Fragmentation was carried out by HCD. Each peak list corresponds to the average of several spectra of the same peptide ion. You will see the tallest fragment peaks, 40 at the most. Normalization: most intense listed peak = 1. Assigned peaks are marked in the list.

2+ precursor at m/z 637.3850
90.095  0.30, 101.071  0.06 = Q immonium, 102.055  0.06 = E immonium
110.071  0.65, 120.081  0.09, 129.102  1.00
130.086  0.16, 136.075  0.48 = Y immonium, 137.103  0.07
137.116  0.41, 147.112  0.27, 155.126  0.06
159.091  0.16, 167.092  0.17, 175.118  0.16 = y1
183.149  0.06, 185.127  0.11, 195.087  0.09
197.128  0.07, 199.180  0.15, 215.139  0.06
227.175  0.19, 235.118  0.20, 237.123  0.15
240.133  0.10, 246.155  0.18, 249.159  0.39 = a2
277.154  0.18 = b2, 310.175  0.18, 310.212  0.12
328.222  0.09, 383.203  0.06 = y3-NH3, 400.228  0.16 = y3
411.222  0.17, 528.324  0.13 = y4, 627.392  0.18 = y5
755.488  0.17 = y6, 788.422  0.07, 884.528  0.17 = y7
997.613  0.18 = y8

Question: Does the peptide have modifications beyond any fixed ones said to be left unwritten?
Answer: No, nothing to report.

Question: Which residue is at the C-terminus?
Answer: R (arginine).

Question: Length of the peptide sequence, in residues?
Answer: Residues: 10.

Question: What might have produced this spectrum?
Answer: YILEKVKPQR [almost certain]

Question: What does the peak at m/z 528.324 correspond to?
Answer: m/z 528.324 corresponds to y4, i.e. the last 4 residues (KPQR), charge 1+.